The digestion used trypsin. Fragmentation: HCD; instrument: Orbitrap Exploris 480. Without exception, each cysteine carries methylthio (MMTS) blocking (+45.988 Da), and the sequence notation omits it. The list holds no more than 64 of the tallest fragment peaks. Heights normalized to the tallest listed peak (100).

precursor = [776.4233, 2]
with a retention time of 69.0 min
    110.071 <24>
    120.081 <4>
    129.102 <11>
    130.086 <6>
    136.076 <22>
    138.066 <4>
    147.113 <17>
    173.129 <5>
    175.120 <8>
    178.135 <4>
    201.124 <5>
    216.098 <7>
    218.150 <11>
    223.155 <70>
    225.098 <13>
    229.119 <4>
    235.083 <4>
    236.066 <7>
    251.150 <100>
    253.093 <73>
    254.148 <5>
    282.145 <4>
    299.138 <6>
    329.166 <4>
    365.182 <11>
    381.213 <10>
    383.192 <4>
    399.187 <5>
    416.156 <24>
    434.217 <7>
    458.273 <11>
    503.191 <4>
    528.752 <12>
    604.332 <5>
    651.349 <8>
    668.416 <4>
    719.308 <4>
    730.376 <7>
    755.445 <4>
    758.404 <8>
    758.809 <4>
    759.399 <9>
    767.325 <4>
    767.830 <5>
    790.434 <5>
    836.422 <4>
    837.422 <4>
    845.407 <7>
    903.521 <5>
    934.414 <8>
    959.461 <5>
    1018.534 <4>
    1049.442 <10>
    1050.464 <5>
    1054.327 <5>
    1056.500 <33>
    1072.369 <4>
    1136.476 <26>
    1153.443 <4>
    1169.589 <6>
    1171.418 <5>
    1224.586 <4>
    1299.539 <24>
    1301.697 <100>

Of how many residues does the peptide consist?
Peptide length = 15 residues.

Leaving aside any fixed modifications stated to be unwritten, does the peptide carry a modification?
No modification to report.

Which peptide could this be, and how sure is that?
#1 HLPSVDISVAVATDK [very high, 99%]

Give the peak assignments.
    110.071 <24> [imm. H]
    120.081 <4> [unknown]
    129.102 <11> [y1-H2O]
    130.086 <6> [y1-NH3]
    136.076 <22> [unknown]
    138.066 <4> [unknown]
    147.113 <17> [y1]
    173.129 <5> [internal IS-CO]
    175.120 <8> [unknown]
    178.135 <4> [unknown]
    201.124 <5> [internal IS]
    216.098 <7> [unknown]
    218.150 <11> [unknown]
    223.155 <70> [a2]
    225.098 <13> [unknown]
    229.119 <4> [internal DI]
    235.083 <4> [unknown]
    236.066 <7> [unknown]
    251.150 <100> [b2]
    253.093 <73> [unknown]
    254.148 <5> [unknown]
    282.145 <4> [unknown]
    299.138 <6> [unknown]
    329.166 <4> [unknown]
    365.182 <11> [unknown]
    381.213 <10> [unknown]
    383.192 <4> [unknown]
    399.187 <5> [internal PSVD]
    416.156 <24> [unknown]
    434.217 <7> [y4]
    458.273 <11> [unknown]
    503.191 <4> [unknown]
    528.752 <12> [unknown]
    604.332 <5> [y6]
    651.349 <8> [y13^2+]
    668.416 <4> [unknown]
    719.308 <4> [unknown]
    730.376 <7> [unknown]
    755.445 <4> [unknown]
    758.404 <8> [unknown]
    758.809 <4> [unknown]
    759.399 <9> [unknown]
    767.325 <4> [unknown]
    767.830 <5> [unknown]
    790.434 <5> [y8]
    836.422 <4> [unknown]
    837.422 <4> [unknown]
    845.407 <7> [unknown]
    903.521 <5> [y9]
    934.414 <8> [unknown]
    959.461 <5> [unknown]
    1018.534 <4> [y10]
    1049.442 <10> [unknown]
    1050.464 <5> [unknown]
    1054.327 <5> [unknown]
    1056.500 <33> [unknown]
    1072.369 <4> [unknown]
    1136.476 <26> [unknown]
    1153.443 <4> [unknown]
    1169.589 <6> [unknown]
    1171.418 <5> [unknown]
    1224.586 <4> [unknown]
    1299.539 <24> [unknown]
    1301.697 <100> [y13]

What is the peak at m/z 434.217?
The m/z 434.217 peak is y4, meaning the last 4 residues (ATDK), charge 1+.

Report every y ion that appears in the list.
y1, y4, y6, y8, y9, y10 and y13.

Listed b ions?
b2.

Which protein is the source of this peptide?
Ac1164 (Pdhx, Q7TQ85), residues 344 to 358 (shared; other genes: 1).